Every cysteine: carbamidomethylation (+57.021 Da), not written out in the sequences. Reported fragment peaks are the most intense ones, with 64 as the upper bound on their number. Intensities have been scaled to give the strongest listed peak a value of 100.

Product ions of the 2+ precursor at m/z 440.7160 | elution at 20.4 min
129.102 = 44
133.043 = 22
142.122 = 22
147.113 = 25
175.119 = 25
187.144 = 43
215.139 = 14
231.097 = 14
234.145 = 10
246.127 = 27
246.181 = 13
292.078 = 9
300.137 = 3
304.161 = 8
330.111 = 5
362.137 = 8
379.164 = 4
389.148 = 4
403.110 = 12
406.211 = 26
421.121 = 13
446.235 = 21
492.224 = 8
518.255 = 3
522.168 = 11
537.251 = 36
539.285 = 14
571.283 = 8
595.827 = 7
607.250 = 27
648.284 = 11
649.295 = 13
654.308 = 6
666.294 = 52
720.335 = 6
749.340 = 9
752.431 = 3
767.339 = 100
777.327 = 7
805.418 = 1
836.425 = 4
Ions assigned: [(147.113, "y1 +K"), (246.181, "y2 +V"), (406.211, "y3 +C"), (537.251, "y4 +M"), (666.294, "y5 +E"), (767.339, "y6 +T"), (215.139, "b2 +IT"), (129.102, "y1-18"), (648.284, "y5-18"), (187.144, "a2"), (231.097, "internal-TE"), (292.078, "internal-MC"), (362.137, "internal-TEM"), (403.110, "internal-EMC-18"), (421.121, "internal-EMC"), (522.168, "internal-TEMC"), (133.043, "imm C(cam)")]
Putative peptide: ITEMCVK - 99%
PTMs: only the fixed ones | Elemental formula: C36H65N9O12S2 | Matched intensity: 65% | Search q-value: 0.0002 | Organism: Homo sapiens | Precursor neutral mass: 879.417 Da

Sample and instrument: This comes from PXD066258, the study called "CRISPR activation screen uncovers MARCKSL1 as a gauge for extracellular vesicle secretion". The sample originates from Homo sapiens. Peptides were generated by digestion with trypsin. The experiment used HCD for fragmentation.